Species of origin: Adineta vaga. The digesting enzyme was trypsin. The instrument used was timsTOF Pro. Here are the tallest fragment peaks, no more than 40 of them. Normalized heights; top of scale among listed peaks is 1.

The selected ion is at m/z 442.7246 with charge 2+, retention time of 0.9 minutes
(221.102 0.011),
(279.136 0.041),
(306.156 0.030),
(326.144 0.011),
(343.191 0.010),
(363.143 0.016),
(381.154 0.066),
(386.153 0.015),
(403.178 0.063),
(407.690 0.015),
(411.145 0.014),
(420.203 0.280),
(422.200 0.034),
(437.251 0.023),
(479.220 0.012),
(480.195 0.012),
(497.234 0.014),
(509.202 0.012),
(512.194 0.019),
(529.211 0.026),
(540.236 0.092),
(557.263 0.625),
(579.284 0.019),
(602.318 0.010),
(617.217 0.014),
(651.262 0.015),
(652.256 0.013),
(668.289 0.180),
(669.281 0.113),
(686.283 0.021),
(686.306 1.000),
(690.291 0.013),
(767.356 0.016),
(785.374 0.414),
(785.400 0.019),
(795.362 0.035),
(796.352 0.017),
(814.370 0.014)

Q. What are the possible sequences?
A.
1. VVEHNMR (secure)

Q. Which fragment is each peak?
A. 279.14: y4^2, 306.16: y2, 363.14: internal EHN-H2O, 381.15: internal EHN, 403.18: y3-NH3, 420.20: y3, 512.19: internal EHNM, 540.24: y4-NH3, 557.26: y4, 579.28: b5, 668.29: y5-H2O, 669.28: y5-NH3, 686.31: y5, 767.36: y6-H2O, 785.37: y6

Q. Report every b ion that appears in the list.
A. b5.

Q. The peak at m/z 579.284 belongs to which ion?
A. The ion observed at m/z 579.284 is b5. It represents the first 5 residues (VVEHN), charge 1+.

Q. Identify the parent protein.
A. PCI domain-containing protein (EDS130_LOCUS29109, A0A815BVX2, Adineta ricciae), residues 353 to 359 (not unique: other genes encoding it, 1).

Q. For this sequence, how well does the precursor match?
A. From the calculated m/z, 442.7240, an error of +1.4 ppm follows.